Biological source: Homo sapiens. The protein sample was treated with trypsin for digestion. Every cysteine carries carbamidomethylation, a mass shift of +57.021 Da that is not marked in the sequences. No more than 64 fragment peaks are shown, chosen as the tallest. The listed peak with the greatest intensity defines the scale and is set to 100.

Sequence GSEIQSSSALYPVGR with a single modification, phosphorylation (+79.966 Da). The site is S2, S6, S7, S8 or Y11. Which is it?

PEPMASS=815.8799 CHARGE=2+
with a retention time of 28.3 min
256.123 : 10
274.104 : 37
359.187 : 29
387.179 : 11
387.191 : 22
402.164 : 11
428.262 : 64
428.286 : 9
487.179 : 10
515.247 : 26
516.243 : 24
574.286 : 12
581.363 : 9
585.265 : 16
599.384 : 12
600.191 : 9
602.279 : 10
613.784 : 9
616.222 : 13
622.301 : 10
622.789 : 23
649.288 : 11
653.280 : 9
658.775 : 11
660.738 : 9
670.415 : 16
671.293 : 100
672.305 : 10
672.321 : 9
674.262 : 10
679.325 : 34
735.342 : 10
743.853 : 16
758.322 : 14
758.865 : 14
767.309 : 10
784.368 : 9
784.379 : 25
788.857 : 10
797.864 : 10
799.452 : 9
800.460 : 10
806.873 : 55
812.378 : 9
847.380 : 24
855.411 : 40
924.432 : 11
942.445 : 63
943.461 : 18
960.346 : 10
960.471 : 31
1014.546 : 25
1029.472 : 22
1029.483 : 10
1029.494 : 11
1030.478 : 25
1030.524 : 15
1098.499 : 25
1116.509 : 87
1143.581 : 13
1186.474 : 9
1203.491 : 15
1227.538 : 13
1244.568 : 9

So it is Y11: GSEIQSSSALY(+79.97)PVGR. The evidence from y6 at 784.379, y7 at 855.411 and b10 at 960.471 fits Y11 and not S8. y6 at 784.379, y7 at 855.411 and b10 at 960.471 can be matched with the modification on Y11, but not with it on S7. A fit to y6 at 784.379, y7 at 855.411 and b10 at 960.471 is obtained with Y11 and not with S6.

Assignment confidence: 0.99
Labelled peaks:
| m/z | ion |
|---|---|
| 671.293 | y5 |
| 1116.509 | y10 |
| 428.262 | y4 |
| 942.445 | y8 |
| 806.873 | p-H2O++ |
| 855.411 | y7 |
| 274.104 | b3 |
| 679.325 | y12++ |
| 960.471 | b10 |
| 515.247 | b5 |
| 1098.499 | y10-H2O |
| 784.379 | y6 |
| 1030.478 | y9 M+1 |
| 847.380 | b9 |
| 622.789 | y11++ |
| 387.191 | b4 |
| 1029.472 | y9 |
| 743.853 | y13++ |
| 1203.491 | b11 |
| 1227.538 | y11-NH3 |
| 574.286 | a6 |
| 924.432 | y8-H2O |
| 602.279 | b6 |
| 735.342 | y13-NH3++ |
| 1186.474 | b11-NH3 |
| 1244.568 | y11 |
| 613.784 | y11-H2O++ |
Further peaks fit a co-eluting peptide: NQDEESQEAPELLK (2+, m/z 815.38): b4 487.179, b5 616.222, y6 670.415, y7 799.452, y9 1014.546